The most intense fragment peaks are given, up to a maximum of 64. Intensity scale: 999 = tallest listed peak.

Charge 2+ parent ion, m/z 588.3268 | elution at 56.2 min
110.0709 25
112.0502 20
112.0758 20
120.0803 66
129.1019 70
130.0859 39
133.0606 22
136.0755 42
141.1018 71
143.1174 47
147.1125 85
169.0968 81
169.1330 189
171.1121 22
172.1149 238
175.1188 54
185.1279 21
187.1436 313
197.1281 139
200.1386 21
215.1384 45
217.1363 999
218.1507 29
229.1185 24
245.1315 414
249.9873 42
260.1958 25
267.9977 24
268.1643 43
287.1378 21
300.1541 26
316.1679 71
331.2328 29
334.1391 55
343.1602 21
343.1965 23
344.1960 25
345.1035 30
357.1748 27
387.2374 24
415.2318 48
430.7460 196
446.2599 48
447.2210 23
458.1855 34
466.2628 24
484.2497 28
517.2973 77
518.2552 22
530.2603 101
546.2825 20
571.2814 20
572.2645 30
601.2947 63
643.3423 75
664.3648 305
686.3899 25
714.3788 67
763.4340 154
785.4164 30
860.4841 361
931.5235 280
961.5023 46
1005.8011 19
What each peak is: 120.0803 is imm(F), 129.1019 is y1-H2O+, 130.0859 is y1-NH3+, 141.1018 is int. AP-CO, 147.1125 is y1+, 169.0968 is int. AP, 169.1330 is int. PV-CO, 185.1279 is int. IA, 197.1281 is int. PV, 200.1386 is y2-H2O+, 217.1363 is a2+, 218.1507 is y2+, 229.1185 is int. DL, 245.1315 is b2+, 268.1643 is int. APV, 300.1541 is int. ADL, 316.1679 is b3+, 331.2328 is y3+, 334.1391 is int. FAD, 344.1960 is int. PVF, 415.2318 is int. APVF, 430.7460 is y8++, 446.2599 is y4+, 447.2210 is int. FADL, 466.2628 is y9++, 517.2973 is y5+, 530.2603 is int. PVFAD, 643.3423 is int. PVFADL, 664.3648 is y6+, 763.4340 is y7+, 860.4841 is y8+, 931.5235 is y9+
Sequences that fit:
  MIAPVFADLAK (prob. 99%)
Molecular formula: C55H90N12O14S
Precursor mass error: -2.5 ppm
Observed mass: 1174.639 Da

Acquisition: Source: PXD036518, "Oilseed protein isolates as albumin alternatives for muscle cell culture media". Sample details: organism: Brassica napus; material: rapeseed protein isolate; extract: alkaline extraction, acid precipitation, soluble at pH 7.2, ultrafiltration 3 kDa. Digestion was done with trypsin. The peptide ions were fragmented by HCD; the mass spectrometer was Orbitrap Exploris 480.